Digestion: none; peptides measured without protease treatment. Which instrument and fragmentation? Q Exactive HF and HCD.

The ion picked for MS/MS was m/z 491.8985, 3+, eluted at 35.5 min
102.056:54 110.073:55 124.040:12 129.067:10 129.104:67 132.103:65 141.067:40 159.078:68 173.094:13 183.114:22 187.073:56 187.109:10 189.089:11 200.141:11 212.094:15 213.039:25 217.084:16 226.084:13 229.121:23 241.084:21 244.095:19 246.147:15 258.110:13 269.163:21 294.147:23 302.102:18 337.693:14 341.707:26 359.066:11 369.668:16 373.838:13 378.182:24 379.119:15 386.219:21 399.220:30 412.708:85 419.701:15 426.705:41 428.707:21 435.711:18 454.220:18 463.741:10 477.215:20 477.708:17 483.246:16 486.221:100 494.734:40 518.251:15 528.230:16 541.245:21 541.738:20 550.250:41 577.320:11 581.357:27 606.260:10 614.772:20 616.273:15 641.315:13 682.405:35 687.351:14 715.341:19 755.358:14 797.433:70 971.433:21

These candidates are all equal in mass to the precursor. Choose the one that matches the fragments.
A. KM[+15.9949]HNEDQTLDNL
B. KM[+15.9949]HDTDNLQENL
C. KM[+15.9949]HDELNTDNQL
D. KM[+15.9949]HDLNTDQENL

The answer is D. Totals of matched b and y ions: 3 for A, 7 for B, 2 for C and 11 for D.

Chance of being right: 0.99
Labelled peaks:
| m/z | ion |
|---|---|
| 102.056 | imm E |
| 110.073 | imm H |
| 132.103 | y1 |
| 229.121 | y2-NH3 |
| 246.147 | y2 |
| 369.668 | b6-NH3²⁺ |
| 378.182 | b6²⁺ |
| 419.701 | b7-H2O²⁺ |
| 428.707 | b7²⁺ |
| 477.215 | b8-H2O²⁺ |
| 477.708 | b8-NH3²⁺ |
| 486.221 | b8²⁺ |
| 528.230 | b4 |
| 541.245 | b9-H2O²⁺ |
| 541.738 | b9-NH3²⁺ |
| 550.250 | b9²⁺ |
| 577.320 | b5-CH4SO |
| 606.260 | b10-NH3²⁺ |
| 614.772 | b10²⁺ |
| 641.315 | b5 |
| 755.358 | b6 |
| 971.433 | b8 |
Likely also present: GEDTGRVHL (2+), giving b2 187.073, y2 269.163, b3 302.102, y5 581.357, b6 616.273, y6 682.405, b7 715.341, y7 797.433